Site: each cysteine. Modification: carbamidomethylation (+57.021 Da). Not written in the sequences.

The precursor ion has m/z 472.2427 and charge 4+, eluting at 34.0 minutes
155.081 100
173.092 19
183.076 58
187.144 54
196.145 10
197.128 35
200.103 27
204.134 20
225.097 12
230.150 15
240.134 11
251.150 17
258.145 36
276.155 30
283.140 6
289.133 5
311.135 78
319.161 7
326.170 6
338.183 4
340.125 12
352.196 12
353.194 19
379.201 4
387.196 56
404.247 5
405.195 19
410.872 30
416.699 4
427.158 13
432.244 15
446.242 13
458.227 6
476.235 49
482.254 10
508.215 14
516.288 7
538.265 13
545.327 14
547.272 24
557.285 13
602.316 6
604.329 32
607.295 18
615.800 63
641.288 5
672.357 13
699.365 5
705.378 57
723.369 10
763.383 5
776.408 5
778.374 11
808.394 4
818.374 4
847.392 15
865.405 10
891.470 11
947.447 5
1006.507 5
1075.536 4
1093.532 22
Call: EAQLTIHSDSVTKAEEK, 99%
Modified residues: none
Formula: C79H132N22O31
Theoretical neutral mass: 1884.9429 Da
Error: -0.6 ppm
Explained intensity: 60%
Protein: Apolipoprotein B-100 (LOC106571178, A0A1S3M854)
Protein positions: 1546-1562
Fragment ions: {"276.155": "y2 +EK", "405.195": "y3 +E", "476.235": "y4 +A", "604.329": "y5 +K", "705.378": "y6 +T", "353.194": "y6(2+)", "891.470": "y8 +SV", "446.242": "y8(2+)", "1006.507": "y9 +D", "1093.532": "y10 +S", "547.272": "y10(2+)", "615.800": "y11(2+) +H", "410.872": "y11(3+)", "482.254": "y13(3+) +TI", "258.145": "y2-H2O", "458.227": "y4-H2O", "1075.536": "y10-H2O", "538.265": "y10-H2O(2+)", "607.295": "y11-NH3(2+)", "183.076": "b2-H2O", "311.135": "b3-H2O", "173.092": "a2", "200.103": "int AQ", "225.097": "int HS", "230.150": "int TK", "251.150": "int IH", "338.183": "int IHS", "340.125": "int HSD", "352.196": "int TIH", "427.158": "int HSDS"}

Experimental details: Organism(s): Salmo salar. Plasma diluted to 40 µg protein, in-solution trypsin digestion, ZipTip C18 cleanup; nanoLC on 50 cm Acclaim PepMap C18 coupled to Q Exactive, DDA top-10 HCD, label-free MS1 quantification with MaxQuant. Experimental condition: material: blood plasma. Protease: trypsin. Instrument | Q Exactive.